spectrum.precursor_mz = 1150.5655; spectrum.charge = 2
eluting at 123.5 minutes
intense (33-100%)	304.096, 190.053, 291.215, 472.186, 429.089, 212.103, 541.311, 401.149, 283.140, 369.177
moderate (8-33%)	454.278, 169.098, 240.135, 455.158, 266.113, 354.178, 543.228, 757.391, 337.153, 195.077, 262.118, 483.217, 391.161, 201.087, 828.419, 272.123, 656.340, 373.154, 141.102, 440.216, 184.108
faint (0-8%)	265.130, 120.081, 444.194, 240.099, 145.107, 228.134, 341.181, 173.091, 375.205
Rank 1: (+42.01)-M(+15.99)NPAAEAEFNILLATDSYK(+144.10) - 0.99
Monoisotopic mass: 2299.1164 Da
Mass error: +0.0 ppm
Matched intensity: 88%
Bond coverage: 11 of 18
Organism: Homo sapiens
Ion assignments: 291.215 [y1 +K(+144.10)]; 454.278 [y2 +Y]; 541.311 [y3 +S]; 656.340 [y4 +D]; 757.391 [y5 +T]; 828.419 [y6 +A]; 190.053 [b1 +(+42.01)-M(+15.99)]; 304.096 [b2 +N]; 401.149 [b3 +P]; 472.186 [b4 +A]; 543.228 [b5 +A]; 240.099 [b2-CH4SO]; 337.153 [b3-CH4SO]; 455.158 [b4-NH3]; 373.154 [a3]; 444.194 [a4]; 141.102 [int. PA-CO]; 169.098 [int. PA]; 173.091 [int. AT]; 184.108 [int. NP-CO]; 201.087 [int. AE]; 212.103 [int. NP]; 228.134 [int. NI]; 240.135 [int. PAA]; 262.118 [int. FN]; 272.123 [int. AAE]; 283.140 [int. NPA]; 354.178 [int. NPAA]; 369.177 [int. PAAE]; 375.205 [int. FNI]; 391.161 [int. EFN]; 440.216 [int. PAAEA]; 120.081 [immonium F]

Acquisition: The biological material was derived from Homo sapiens. Recorded for this sample: strain: HCT116; material: cells; health: colorectal cancer; itraq mix: metastatic clone (116, 117) vs non-metastatic parent clone (114, 115). The peptides result from digestion with trypsin. Acquired on LTQ Orbitrap Velos.